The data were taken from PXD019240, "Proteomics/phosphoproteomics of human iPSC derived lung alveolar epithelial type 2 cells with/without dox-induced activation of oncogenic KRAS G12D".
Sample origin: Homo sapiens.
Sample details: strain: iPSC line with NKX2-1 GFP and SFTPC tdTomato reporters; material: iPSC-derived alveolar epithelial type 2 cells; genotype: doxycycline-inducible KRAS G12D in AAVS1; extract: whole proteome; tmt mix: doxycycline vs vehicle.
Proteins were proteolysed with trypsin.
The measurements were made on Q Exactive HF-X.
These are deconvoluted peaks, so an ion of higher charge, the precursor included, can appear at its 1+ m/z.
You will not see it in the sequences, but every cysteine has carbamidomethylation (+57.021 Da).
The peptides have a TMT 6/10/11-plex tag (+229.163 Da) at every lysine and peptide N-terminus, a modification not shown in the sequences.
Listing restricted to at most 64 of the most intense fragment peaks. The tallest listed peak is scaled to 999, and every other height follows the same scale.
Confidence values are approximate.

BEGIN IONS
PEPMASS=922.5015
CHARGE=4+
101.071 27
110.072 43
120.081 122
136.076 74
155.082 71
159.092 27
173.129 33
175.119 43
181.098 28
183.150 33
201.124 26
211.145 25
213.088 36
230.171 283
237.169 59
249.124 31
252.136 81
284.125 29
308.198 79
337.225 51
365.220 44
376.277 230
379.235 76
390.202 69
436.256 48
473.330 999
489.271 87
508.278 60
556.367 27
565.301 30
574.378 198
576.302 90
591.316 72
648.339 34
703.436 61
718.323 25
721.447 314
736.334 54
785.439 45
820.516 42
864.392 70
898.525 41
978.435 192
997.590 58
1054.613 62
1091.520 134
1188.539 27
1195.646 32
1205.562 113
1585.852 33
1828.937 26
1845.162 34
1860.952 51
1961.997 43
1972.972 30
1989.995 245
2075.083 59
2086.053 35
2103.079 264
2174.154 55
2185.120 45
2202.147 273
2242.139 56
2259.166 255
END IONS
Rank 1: CVSCQNLNPSNKELVGPPLAETVFTPK
Confidence: confident
PTMs: only the fixed ones | Elemental formula: C154[13C]12H271N38[15N]3O48S2 | Mass error: -0.3 ppm | Intensity explained: 87% | Protein: E3 SUMO-protein ligase RanBP2 (RANBP2, P49792) | Residues: 1372-1398 | Organism: Homo sapiens | Observed mass: 3685.977 Da
Peak identities:
ion	m/z
imm(Q)	101.071
imm(F)	120.081
int(GP)	155.082
int(TV-CO)	173.129
int(PL-CO)	183.150
int(TV)	201.124
int(PL)	211.145
cleaved tag	230.171
y2++	237.169
int(FT)	249.124
int(GPP)	252.136
int(PPL)	308.198
int(GPPL)	365.220
y1+	376.277
int(PPLA)	379.235
b1+	390.202
y2+	473.330
b2+	489.271
int(PPLAE)	508.278
y3-H2O+	556.367
y3+	574.378
b3+	576.302
y4-H2O+	703.436
b4-H2O+	718.323
y4+	721.447
b4+	736.334
int(PSNKE)	785.439
y5+	820.516
b5+	864.392
int(PSNKEL)	898.525
b6+	978.435
b7+	1091.520
b8-NH3+	1188.539
b8+	1205.562
b12+	1860.952
a13+	1961.997
b13-NH3+	1972.972
b13+	1989.995
a14+	2075.083
b14-NH3+	2086.053
b14+	2103.079
a15+	2174.154
b15-NH3+	2185.120
b15+	2202.147
b16-NH3+	2242.139
b16+	2259.166